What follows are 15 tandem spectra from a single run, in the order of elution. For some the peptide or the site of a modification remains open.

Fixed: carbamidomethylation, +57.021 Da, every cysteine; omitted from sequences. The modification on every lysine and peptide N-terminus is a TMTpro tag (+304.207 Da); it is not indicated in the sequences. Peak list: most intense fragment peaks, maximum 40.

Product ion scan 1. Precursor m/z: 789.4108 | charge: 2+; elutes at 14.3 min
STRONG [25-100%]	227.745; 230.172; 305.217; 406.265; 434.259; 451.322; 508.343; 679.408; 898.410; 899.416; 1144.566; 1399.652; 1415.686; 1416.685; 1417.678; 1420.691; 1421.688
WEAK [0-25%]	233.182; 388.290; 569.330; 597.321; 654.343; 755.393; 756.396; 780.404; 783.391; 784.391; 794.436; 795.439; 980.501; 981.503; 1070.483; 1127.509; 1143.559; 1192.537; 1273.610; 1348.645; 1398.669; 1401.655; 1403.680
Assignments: {"y1": 451.32, "y2": 508.34, "y4": 679.41, "y5": 794.44, "y7": 980.50, "y8": 1143.56, "b1": 434.26, "b2": 597.32, "b3": 654.34, "b4": 783.39, "b5": 898.41, "a1": 406.27, "a2": 569.33, "a4": 755.39, "prec-NH3++": 780.40, "cleaved tag": 305.22, "a4 isotope": 756.40, "b4 isotope": 784.39, "y5 isotope": 795.44, "b5 isotope": 899.42, "y7 isotope": 981.50, "y8 isotope": 1144.57}
Potential peptides:
#1 EYGEDGNGK at M+1 (prob. 99%)
Calculated monoisotopic mass: 1575.8026 Da; Bond coverage: 7 of 8

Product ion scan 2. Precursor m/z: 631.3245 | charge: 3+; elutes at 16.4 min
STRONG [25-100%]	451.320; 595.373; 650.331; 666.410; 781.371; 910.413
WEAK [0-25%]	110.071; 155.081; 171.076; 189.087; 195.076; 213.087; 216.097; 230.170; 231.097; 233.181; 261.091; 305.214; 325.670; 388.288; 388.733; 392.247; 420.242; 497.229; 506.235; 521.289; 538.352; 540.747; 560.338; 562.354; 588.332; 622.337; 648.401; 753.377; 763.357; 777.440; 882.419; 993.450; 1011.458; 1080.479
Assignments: {"y1": 451.32, "y2": 538.35, "y3": 595.37, "y4": 666.41, "b1": 392.25, "b2": 521.29, "b3": 650.33, "b4": 781.37, "b5": 910.41, "b6": 1011.46, "y4-H2O": 648.40, "y5-NH3": 777.44, "y5-H2O++": 388.73, "b4-H2O": 763.36, "b6-H2O": 993.45, "b7-H2O": 1080.48, "a3": 622.34, "a4": 753.38, "a5": 882.42, "TS-H2O internal": 171.08, "TS internal": 189.09, "ET-H2O internal": 213.09, "SQ internal": 216.10, "ET internal": 231.10, "EM internal": 261.09, "cleaved tag": 305.21}
Potential peptides:
#1 SEEMETSQAGSK (prob. 99%)
Calculated monoisotopic mass: 1890.9490 Da; Bond coverage: 10 of 11

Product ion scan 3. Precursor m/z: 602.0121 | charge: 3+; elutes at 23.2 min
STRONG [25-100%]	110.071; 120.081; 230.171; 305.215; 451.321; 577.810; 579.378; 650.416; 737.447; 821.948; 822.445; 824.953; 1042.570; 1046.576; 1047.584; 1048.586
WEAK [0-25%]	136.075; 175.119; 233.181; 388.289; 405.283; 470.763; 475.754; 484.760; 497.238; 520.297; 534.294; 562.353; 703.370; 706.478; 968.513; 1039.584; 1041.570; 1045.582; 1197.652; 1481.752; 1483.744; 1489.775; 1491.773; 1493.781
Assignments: {"y1": 451.32, "y2": 579.38, "y3": 650.42, "y4": 737.45, "b6": 968.51, "b6++": 484.76, "b7++": 534.29, "b8++": 577.81, "y2-NH3": 562.35, "b4-NH3": 703.37, "b6-H2O++": 475.75, "imm. F": 120.08, "cleaved tag": 305.22}
Potential peptides:
#1 RDGSFTVSAQK (prob. 99%)
Calculated monoisotopic mass: 1803.0136 Da; Bond coverage: 5 of 10

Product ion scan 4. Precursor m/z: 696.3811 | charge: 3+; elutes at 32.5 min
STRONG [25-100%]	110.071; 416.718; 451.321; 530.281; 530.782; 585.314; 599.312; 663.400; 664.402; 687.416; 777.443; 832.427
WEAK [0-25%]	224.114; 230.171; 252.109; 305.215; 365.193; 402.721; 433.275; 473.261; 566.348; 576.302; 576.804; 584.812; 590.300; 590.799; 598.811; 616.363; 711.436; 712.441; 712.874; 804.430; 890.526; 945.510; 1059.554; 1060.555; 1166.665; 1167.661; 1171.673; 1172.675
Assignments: {"y1": 451.32, "y2": 566.35, "y3": 663.40, "y4": 777.44, "y5": 890.53, "b1": 433.28, "b4": 832.43, "b4++": 416.72, "b5": 945.51, "b5++": 473.26, "b6": 1059.55, "b6++": 530.28, "b7++": 598.81, "b7-NH3++": 590.30, "a4": 804.43, "NH-CO internal": 224.11, "NH internal": 252.11, "HLN internal": 365.19, "imm. H": 110.07, "cleaved tag": 305.22, "b6++ isotope": 530.78, "b7-NH3++ isotope": 590.80, "b7++ isotope": 599.31, "y3 isotope": 664.40, "b6 isotope": 1060.56}
Potential peptides:
#1 QFDHLNHLNPDK at M+1 (prob. 98%)
Calculated monoisotopic mass: 2085.1253 Da; Bond coverage: 9 of 11

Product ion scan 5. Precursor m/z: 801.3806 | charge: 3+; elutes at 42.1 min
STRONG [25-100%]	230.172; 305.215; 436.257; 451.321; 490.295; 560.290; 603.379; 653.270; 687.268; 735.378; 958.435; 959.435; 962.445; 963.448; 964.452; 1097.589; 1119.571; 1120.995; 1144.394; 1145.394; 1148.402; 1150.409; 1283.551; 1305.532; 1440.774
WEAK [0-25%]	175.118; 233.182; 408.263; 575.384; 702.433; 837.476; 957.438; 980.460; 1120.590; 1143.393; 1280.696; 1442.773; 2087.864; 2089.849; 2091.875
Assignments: {"y1": 451.32, "y6": 837.48, "y8": 1097.59, "b1": 436.26, "b6": 735.38, "b8": 980.46, "b11": 1305.53, "b8-H2O": 962.45, "a1": 408.26, "cleaved tag": 305.22, "b8-H2O isotope": 963.45, "b8-H2O 2nd isotope": 964.45}
Potential peptides:
#1 MGGGGAMNMGDPYGSGGQK plus a sodium ion in place of a proton (+21.982 Da), site not determined (prob. 40%)

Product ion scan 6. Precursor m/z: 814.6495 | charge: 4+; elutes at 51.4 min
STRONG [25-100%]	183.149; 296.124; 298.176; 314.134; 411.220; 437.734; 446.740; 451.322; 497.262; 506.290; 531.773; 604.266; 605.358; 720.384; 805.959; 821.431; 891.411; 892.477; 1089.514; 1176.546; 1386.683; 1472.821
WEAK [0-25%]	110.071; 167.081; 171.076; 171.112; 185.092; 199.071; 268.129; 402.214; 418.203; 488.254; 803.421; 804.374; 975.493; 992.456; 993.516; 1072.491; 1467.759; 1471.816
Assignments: {"y3": 418.20, "y5": 604.27, "y8": 891.41, "y9": 992.46, "y10": 1089.51, "y11": 1176.55, "y13": 1386.68, "b2": 506.29, "b3": 605.36, "b4": 720.38, "b5": 821.43, "b7": 993.52, "y10-NH3": 1072.49, "b5-H2O": 803.42, "PS-H2O internal": 167.08, "LG internal": 171.11, "PS internal": 185.09, "PSE-H2O internal": 296.12, "PLS internal": 298.18, "PSE internal": 314.13}
Potential peptides:
#1 NSVDTATSSSLSTPSEPLSPTSSLGEERN at M+1 (prob. 99%)
Calculated monoisotopic mass: 3253.5758 Da; Bond coverage: 12 of 28

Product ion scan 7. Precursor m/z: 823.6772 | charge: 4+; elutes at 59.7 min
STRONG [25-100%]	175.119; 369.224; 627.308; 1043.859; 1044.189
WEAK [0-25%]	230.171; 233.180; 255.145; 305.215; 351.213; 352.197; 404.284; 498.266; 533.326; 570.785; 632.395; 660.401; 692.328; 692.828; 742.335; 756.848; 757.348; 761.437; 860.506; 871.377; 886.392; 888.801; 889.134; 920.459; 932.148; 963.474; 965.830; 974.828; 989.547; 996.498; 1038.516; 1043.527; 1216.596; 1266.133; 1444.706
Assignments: {"y1": 175.12, "y3": 369.22, "y4": 498.27, "y5": 627.31, "y6": 742.34, "y7": 871.38, "y9++": 570.79, "y11++": 692.33, "y12++": 756.85, "b1": 404.28, "b2": 533.33, "b3": 632.40, "b4": 761.44, "b5": 860.51, "b6": 989.55, "b17+++": 888.80, "b19+++": 974.83, "y2-NH3": 255.15, "y3-H2O": 351.21, "y3-NH3": 352.20, "cleaved tag": 305.22, "y11++ isotope": 692.83, "y12++ isotope": 757.35, "b17+++ isotope": 889.13}
Potential peptides:
#1 VEVEVEVKEEENEIREDEEPPR at M+1 (prob. 90%)
#2 VEVEVEVKEEEN[Deamidated]EIREDEEPPR (prob. 10%)
Deamidation and a 13C precursor both add about 1 Da.
Calculated monoisotopic mass: 3289.6811 Da; Bond coverage: 15 of 21

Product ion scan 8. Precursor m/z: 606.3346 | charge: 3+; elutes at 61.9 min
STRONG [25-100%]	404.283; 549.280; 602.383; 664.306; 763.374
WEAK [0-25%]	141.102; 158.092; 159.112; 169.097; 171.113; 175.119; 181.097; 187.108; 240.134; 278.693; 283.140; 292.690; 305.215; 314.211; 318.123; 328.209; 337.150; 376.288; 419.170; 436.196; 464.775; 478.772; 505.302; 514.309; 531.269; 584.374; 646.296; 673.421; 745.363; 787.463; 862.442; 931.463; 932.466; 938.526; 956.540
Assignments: none made
Potential peptides: unknown

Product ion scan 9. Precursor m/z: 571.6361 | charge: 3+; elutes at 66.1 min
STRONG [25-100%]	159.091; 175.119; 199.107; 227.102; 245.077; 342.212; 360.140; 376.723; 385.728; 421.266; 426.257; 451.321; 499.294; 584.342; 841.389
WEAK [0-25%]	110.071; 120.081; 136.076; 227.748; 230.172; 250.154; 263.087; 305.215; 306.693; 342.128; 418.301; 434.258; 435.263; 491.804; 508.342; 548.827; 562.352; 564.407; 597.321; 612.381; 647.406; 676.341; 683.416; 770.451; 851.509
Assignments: {"y2": 263.09, "y3": 360.14, "y12++": 676.34, "b2": 499.29, "b2++": 250.15, "b3": 612.38, "b3++": 306.69, "b4": 683.42, "b4++": 342.21, "b5": 770.45, "b5++": 385.73, "b6++": 435.26, "b7++": 491.80, "b8++": 548.83, "b9++": 584.34, "y2-H2O": 245.08, "y3-H2O": 342.13, "b5-H2O++": 376.72, "b6-H2O": 851.51, "b6-H2O++": 426.26, "PE-CO internal": 199.11, "PE internal": 227.10, "imm. H": 110.07, "imm. W": 159.09, "cleaved tag": 305.22}
Potential peptides:
#1 GHIASVLNAWPED (prob. 99%)
Calculated monoisotopic mass: 1711.8854 Da; Bond coverage: 11 of 12

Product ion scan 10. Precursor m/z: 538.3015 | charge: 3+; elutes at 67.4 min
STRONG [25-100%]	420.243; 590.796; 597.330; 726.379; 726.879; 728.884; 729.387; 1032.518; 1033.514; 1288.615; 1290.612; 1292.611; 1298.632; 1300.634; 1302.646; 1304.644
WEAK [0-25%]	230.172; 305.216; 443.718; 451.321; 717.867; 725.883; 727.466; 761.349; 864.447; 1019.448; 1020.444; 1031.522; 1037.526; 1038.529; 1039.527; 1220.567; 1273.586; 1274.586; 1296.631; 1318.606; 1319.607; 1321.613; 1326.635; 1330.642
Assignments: none made
Potential peptides: unidentified

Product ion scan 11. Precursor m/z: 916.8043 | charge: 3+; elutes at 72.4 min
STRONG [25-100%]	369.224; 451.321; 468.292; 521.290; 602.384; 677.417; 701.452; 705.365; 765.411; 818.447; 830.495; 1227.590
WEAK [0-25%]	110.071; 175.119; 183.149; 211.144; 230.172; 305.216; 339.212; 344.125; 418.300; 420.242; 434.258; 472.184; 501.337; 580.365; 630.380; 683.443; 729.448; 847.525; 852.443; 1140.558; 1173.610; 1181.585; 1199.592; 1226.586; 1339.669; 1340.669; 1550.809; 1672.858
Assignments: {"y1": 175.12, "y3": 369.22, "y4": 468.29, "y11": 1226.59, "y12": 1339.67, "b1": 434.26, "b2": 521.29, "b4": 765.41, "b5": 852.44, "b19++": 1140.56, "b20-NH3++": 1181.59, "imm. H": 110.07, "cleaved tag": 305.22, "y11 isotope": 1227.59, "y12 isotope": 1340.67}
Potential peptides:
#1 ESPFSTSASPLLSGSQHFDVPPR at M+1 (prob. 85%)
Calculated monoisotopic mass: 2746.3887 Da; Bond coverage: 9 of 22

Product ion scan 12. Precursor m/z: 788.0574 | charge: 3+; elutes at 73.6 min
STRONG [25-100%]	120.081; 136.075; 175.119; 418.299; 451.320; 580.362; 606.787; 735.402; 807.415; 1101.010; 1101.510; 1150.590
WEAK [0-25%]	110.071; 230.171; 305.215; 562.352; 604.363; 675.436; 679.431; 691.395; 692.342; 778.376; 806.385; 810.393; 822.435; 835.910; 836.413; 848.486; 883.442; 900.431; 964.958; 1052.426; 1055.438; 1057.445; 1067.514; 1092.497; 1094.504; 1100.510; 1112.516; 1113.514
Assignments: {"y1": 175.12, "y6": 807.42, "y9": 1150.59, "y14++": 835.91, "y15++": 900.43, "y16++": 964.96, "b3": 692.34, "b4": 806.39, "imm. Y": 136.08, "cleaved tag": 305.22, "y14++ isotope": 836.41}
Potential peptides:
#1 EEENVGIDITEPLYMQR with a sodium ion in place of a proton (+21.982 Da); the site is not settled (prob. 40%)

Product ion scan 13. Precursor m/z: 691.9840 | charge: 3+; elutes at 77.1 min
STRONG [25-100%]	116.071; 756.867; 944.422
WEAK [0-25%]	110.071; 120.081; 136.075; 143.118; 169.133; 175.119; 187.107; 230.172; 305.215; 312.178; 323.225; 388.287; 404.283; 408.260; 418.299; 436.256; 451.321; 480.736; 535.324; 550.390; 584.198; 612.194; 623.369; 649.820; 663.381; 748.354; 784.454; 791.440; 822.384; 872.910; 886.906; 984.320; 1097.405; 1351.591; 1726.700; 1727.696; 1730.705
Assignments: {"y1": 116.07, "y2": 187.11, "b1": 436.26, "b2": 535.32, "b3": 663.38, "b4": 791.44, "a1": 408.26, "cleaved tag": 305.22}
Potential peptides:
#1 MVQQLQEDVDMEDAP with a sodium ion in place of a proton (+21.982 Da) (unlocalised) (prob. 40%)

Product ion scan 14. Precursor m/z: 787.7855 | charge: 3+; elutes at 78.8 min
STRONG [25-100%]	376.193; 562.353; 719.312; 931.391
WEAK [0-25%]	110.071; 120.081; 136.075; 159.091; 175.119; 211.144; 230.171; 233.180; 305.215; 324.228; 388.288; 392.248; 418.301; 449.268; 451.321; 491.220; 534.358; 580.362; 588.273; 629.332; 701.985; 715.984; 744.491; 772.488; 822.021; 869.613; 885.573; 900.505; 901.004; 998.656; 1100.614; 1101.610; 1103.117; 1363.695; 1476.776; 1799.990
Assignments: {"y1": 175.12, "y4": 376.19, "y5": 491.22, "y6": 588.27, "y7": 719.31, "y9": 931.39, "y10": 1363.70, "y11": 1476.78, "y14": 1799.99, "y14++": 900.51, "b1": 392.25, "b2": 449.27, "b3": 562.35, "b5": 772.49, "b6": 885.57, "b7": 998.66, "b8++": 715.98, "b10++": 822.02, "a3": 534.36, "a5": 744.49, "LP internal": 211.14, "LPL internal": 324.23, "PLLLK internal": 869.61, "cleaved tag": 305.22, "y14++ isotope": 901.00}
Potential peptides:
#1 SGLPLLLKPDMPN[Deamidated]GSGR (prob. 99%)
Calculated monoisotopic mass: 2360.3383 Da; Bond coverage: 12 of 16

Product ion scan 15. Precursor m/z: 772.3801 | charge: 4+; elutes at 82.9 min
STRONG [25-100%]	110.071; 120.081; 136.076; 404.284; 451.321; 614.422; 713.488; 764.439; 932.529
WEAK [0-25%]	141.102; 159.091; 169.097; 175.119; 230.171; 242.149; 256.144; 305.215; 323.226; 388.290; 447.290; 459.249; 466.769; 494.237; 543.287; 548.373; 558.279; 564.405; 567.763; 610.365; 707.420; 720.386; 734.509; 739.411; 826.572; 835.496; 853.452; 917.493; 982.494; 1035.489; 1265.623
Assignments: {"y1": 175.12, "y5": 543.29, "y7": 739.41, "y9": 853.45, "y10": 982.49, "y12": 1265.62, "b2": 447.29, "b5": 720.39, "imm. W": 159.09, "cleaved tag": 305.22}
Potential peptides:
#1 AASGEDSTEEALAAAAAPWEGGPVPGVDR at M+1 (prob. 90%)
Calculated monoisotopic mass: 3084.4961 Da; Bond coverage: 8 of 28

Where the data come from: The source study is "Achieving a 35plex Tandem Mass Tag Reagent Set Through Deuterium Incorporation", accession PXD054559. Source organism: Homo sapiens. Experimental condition: material: cells. Protein digestion was performed with trypsin. Fragmentation method: HCD.